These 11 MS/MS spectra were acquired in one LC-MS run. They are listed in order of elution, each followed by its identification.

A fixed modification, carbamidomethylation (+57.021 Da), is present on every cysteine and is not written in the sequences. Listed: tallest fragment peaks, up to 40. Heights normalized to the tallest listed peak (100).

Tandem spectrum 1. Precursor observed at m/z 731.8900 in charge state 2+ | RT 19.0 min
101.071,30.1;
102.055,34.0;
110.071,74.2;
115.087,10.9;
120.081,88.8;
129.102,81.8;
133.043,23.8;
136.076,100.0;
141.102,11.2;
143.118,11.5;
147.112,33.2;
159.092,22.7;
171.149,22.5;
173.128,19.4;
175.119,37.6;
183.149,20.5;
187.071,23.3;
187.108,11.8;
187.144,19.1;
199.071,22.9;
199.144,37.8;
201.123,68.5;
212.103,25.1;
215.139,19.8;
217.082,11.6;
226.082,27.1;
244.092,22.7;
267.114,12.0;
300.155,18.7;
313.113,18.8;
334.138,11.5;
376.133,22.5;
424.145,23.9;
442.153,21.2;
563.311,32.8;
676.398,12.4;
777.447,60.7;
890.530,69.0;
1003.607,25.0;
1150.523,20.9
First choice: ENSEILTITVTSR
Match probability: 99%
Explained intensity: 29%
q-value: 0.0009
Measured neutral mass: 1461.765 Da
Peak annotations: 102.055 is a1, 175.119 is y1, 226.082 is b2-18, 244.092 is b2, 313.113 is b3-18, 442.153 is b4-18, 563.311 is y5, 676.398 is y6, 777.447 is y7, 890.530 is y8, 1003.607 is y9

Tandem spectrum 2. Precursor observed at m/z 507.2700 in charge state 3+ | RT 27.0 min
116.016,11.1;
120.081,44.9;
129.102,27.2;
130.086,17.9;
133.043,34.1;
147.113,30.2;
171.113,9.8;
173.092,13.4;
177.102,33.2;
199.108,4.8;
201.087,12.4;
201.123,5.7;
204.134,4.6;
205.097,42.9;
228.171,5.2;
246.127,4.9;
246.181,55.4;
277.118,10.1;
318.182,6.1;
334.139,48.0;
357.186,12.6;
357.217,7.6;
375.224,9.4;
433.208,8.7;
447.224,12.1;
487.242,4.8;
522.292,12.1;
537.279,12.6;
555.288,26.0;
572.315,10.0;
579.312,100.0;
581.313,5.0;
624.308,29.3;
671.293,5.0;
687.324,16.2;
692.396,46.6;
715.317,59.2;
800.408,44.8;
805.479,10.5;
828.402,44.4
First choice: AERPTCLLGFEVK
Match probability: 99%
Explained intensity: 91%
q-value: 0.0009
Measured neutral mass: 1518.788 Da
Peak annotations: 120.081 is immonium F, 129.102 is y1-18, 130.086 is y1-17, 133.043 is immonium C(cam), 147.113 is y1, 171.113 is LG internal, 173.092 is a2, 177.102 is GF-28 internal, 199.108 is PT internal, 201.087 is b2, 205.097 is GF internal, 228.171 is y2-18, 246.181 is y2, 277.118 is FE internal, 318.182 is LGF internal, 334.139 is GFE internal, 357.186 is b3, 357.217 is y3-18, 375.224 is y3, 433.208 is GFEV internal, 447.224 is LGFE internal, 522.292 is y4, 537.279 is b5-18, 555.288 is b5, 579.312 is y5, 687.324 is a6, 692.396 is y6, 715.317 is b6, 800.408 is a7, 805.479 is y7, 828.402 is b7

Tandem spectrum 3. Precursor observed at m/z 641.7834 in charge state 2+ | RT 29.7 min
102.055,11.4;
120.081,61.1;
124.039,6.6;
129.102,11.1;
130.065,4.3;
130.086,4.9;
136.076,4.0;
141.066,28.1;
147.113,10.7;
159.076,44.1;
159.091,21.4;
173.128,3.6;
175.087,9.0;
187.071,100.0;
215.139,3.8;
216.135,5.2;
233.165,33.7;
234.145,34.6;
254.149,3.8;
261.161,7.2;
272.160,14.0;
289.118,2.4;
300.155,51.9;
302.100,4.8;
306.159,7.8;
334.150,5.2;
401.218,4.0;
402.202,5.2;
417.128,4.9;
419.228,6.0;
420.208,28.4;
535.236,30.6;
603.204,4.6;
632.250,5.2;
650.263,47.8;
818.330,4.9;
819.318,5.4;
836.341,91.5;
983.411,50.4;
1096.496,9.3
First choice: GELFWDDGESK
Match probability: 99%
Explained intensity: 88%
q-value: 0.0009
Measured neutral mass: 1281.552 Da
Peak annotations: 102.055 is immonium E, 120.081 is immonium F, 129.102 is y1-18, 130.086 is y1-17, 147.113 is y1, 159.076 is a2, 159.091 is immonium W, 187.071 is b2, 216.135 is y2-18, 233.165 is LF-28 internal, 234.145 is y2, 261.161 is LF internal, 272.160 is a3, 300.155 is b3, 302.100 is DGE internal, 402.202 is y4-18, 417.128 is DDGE internal, 420.208 is y4, 535.236 is y5, 632.250 is y6-18, 650.263 is y6, 818.330 is y7-18, 819.318 is y7-17, 836.341 is y7, 983.411 is y8, 1096.496 is y9

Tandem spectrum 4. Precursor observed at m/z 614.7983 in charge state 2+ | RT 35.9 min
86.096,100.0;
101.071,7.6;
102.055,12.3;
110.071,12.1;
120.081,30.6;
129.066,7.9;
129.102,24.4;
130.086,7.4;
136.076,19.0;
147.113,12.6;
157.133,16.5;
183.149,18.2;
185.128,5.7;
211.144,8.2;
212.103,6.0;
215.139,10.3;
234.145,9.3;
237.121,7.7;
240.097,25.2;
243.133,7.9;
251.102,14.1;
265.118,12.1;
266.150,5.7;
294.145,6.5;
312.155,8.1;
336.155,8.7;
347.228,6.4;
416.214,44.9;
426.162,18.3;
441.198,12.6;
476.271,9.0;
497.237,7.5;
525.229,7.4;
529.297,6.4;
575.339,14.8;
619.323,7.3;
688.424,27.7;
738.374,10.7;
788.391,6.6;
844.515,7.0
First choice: [-17.0265]-QSIEMQLPGDK
Match probability: 99%
Explained intensity: 42%
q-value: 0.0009
Protein match: Sucrase-isomaltase, intestinal (Mgam, A0A571BF69)
Measured neutral mass: 1227.582 Da
Peak annotations: 86.096 is immonium L/I, 101.071 is immonium Q, 102.055 is immonium E, 129.102 is y1-18, 130.086 is y1-17, 147.113 is y1, 294.145 is b3-18, 312.155 is b3, 416.214 is y4, 441.198 is b4, 529.297 is y5, 788.391 is y7

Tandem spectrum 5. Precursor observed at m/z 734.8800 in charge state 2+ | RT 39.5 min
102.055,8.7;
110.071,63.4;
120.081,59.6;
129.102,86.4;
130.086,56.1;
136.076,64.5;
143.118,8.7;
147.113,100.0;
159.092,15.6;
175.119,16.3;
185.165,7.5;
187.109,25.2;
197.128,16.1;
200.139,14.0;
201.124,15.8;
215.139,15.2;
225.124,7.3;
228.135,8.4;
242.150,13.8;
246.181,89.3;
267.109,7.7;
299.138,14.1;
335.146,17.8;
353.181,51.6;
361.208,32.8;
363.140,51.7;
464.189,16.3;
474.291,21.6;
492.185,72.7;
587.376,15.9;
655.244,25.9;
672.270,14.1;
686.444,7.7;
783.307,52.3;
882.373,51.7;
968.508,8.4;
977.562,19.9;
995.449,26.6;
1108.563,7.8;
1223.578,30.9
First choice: [-17.0265]-QNHEYQVLLDVK
Match probability: 90%
Explained intensity: 76%
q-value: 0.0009
Measured neutral mass: 1467.745 Da
Peak annotations: 102.055 is immonium E, 110.071 is immonium H, 129.102 is y1-18, 130.086 is y1-17, 136.076 is immonium Y, 147.113 is y1, 200.139 is QV-28 internal, 228.135 is QV internal, 246.181 is y2, 267.109 is HE internal, 335.146 is a3, 361.208 is y3, 363.140 is b3, 464.189 is a4, 474.291 is y4, 492.185 is b4, 587.376 is y5, 655.244 is b5, 686.444 is y6, 783.307 is b6, 882.373 is b7, 977.562 is y8, 995.449 is b8, 1223.578 is b10

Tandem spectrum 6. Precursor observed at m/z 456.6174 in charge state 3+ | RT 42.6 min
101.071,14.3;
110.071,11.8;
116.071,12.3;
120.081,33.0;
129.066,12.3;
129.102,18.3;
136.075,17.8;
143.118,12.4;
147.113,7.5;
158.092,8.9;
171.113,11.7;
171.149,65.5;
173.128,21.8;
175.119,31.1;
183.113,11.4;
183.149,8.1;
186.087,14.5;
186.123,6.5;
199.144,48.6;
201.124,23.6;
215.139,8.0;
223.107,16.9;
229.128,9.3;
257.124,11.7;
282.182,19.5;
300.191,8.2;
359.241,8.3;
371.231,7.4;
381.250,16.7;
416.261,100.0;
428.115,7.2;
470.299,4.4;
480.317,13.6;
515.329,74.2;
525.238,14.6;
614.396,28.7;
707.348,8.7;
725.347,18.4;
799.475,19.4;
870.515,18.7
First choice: VVVTVAGQVVGLAR
Match probability: 98%
Explained intensity: 76%
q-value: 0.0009
Protein match: Mucin-2 (Fcgbp, E9Q9C6)
Measured neutral mass: 1366.830 Da
Peak annotations: 101.071 is immonium Q, 129.066 is AG internal, 143.118 is VA-28 internal, 158.092 is y1-17, 171.113 is VA internal, 171.149 is a2, 173.128 is VT-28 internal, 175.119 is y1, 183.113 is VT-18 internal, 186.087 is GQ internal, 199.144 is b2, 201.124 is VT internal, 229.128 is y2-17, 257.124 is AGQ internal, 282.182 is VVT-18 internal, 300.191 is VVT internal, 359.241 is y3, 371.231 is VTVA internal, 381.250 is b4-18, 416.261 is y4, 480.317 is b5-18, 515.329 is y5, 614.396 is y6, 799.475 is y8, 870.515 is y9

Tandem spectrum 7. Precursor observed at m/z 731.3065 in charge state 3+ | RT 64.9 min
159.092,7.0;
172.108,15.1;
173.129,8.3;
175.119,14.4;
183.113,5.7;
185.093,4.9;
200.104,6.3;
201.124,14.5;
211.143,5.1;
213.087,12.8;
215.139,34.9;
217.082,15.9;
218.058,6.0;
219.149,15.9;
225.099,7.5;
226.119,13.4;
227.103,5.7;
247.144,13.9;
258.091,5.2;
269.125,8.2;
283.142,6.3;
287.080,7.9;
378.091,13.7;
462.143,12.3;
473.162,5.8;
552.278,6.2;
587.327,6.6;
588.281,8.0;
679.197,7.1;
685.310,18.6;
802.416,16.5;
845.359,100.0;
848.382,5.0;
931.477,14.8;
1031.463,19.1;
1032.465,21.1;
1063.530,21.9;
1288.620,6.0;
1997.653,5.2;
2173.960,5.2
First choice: GCCWDPQGSISVPCYYSR
Match probability: 90%
Explained intensity: 42%
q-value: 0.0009
Protein match: Sucrase-isomaltase, intestinal (Mgam, A0A571BF69)
Measured neutral mass: 2190.898 Da
Peak annotations: 159.092 is immonium W, 175.119 is y1, 218.058 is b2, 283.142 is PQG internal, 378.091 is b3, 462.143 is CWD internal, 588.281 is y4, 679.197 is b5, 845.359 is y6, 1031.463 is y8, 1032.465 is y8 M+1, 1288.620 is y11

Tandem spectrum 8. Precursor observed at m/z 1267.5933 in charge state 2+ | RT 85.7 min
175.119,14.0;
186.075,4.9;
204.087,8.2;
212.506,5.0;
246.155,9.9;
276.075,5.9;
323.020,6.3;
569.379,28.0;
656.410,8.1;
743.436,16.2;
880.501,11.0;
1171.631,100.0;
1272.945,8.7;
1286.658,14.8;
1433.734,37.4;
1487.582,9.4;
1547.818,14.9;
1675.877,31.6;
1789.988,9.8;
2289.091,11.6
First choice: GCSYDYIEIFDGPHHSSPLIAR
Match probability: 90%
Explained intensity: 76%
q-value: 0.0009
Protein match: Scavenger receptor cysteine-rich domain-containing protein DMBT1 (Dmbt1, Q60997)
Measured neutral mass: 2533.172 Da
Peak annotations: 175.119 is y1, 246.155 is y2, 569.379 is y5, 656.410 is y6, 743.436 is y7, 880.501 is y8, 1171.631 is y11, 1286.658 is y12, 1433.734 is y13, 1675.877 is y15

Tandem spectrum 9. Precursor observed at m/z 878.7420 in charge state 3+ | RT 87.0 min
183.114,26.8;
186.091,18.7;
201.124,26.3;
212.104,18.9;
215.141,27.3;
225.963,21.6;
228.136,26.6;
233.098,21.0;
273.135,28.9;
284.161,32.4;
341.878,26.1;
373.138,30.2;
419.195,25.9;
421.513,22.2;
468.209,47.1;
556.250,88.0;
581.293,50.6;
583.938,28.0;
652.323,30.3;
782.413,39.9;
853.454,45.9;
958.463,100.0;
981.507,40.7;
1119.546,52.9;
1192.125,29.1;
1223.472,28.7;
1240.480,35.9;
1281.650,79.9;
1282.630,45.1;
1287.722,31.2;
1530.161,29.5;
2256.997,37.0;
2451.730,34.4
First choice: EVHDSCNNGNIINWQALIHEDR
Match probability: 90%
Explained intensity: 34%
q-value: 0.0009
Protein match: Pentraxin family member (Mptx2, D3YYJ7)
Measured neutral mass: 2633.204 Da
Peak annotations: 201.124 is a2, 419.195 is y3, 556.250 is y4, 782.413 is y6, 853.454 is y7, 981.507 is y8, 1223.472 is b11-17, 1240.480 is b11, 1281.650 is y10

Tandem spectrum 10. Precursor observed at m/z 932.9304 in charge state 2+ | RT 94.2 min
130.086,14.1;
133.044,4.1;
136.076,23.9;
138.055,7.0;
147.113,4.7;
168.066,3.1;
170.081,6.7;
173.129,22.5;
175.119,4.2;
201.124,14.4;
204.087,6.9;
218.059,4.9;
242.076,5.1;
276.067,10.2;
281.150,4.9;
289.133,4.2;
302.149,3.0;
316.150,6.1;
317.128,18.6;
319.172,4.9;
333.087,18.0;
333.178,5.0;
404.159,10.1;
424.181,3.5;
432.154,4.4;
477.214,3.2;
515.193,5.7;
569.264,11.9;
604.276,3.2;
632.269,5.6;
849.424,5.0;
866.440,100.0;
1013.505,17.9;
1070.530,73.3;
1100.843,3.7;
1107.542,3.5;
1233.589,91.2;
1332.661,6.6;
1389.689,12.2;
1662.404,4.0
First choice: SLDCGVYGFPSLSYGSR
Match probability: 99%
Explained intensity: 83%
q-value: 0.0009
Measured neutral mass: 1863.846 Da
Peak annotations: 133.044 is immonium C(cam), 136.076 is immonium Y, 173.129 is a2, 175.119 is y1, 201.124 is b2, 218.059 is CG internal, 276.067 is DC internal, 302.149 is y3-17, 316.150 is b3, 317.128 is CGV internal, 319.172 is y3, 333.087 is DCG internal, 432.154 is DCGV internal, 515.193 is b5-18, 569.264 is y5, 604.276 is a6, 632.269 is b6, 866.440 is y8, 1013.505 is y9, 1070.530 is y10, 1233.589 is y11, 1332.661 is y12, 1389.689 is y13

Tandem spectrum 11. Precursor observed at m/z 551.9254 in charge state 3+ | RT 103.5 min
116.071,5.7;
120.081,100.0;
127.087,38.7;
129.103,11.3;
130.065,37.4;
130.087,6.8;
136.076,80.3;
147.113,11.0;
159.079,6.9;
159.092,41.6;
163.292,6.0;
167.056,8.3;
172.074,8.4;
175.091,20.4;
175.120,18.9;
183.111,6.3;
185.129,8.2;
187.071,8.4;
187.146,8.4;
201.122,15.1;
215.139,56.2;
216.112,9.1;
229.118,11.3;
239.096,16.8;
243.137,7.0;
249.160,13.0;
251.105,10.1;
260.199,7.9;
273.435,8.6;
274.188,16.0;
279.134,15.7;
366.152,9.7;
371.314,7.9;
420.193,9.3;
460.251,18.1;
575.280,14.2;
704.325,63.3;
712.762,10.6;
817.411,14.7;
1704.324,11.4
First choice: AMYIDGWIEDGEVR
Match probability: 99%
Explained intensity: 53%
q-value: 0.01
Protein match: Calcium-activated chloride channel regulator 1 (Clca1, Q9D7Z6)
Measured neutral mass: 1652.754 Da
Peak annotations: 136.076 is immonium Y, 159.092 is immonium W, 175.091 is a2, 175.120 is y1, 187.071 is GE internal, 201.122 is ID-28 internal, 215.139 is IE-28 internal, 229.118 is ID internal, 243.137 is IE internal, 274.188 is y2, 279.134 is y5-18^2, 366.152 is b3, 460.251 is y4, 575.280 is y5, 704.325 is y6, 817.411 is y7

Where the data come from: The analysed material came from Mus musculus. Fecal metaproteome; shotgun LC-MS/MS on a Q Exactive. The sample: material: feces. The proteins had been digested by trypsin. The mass spectrometer was Q Exactive.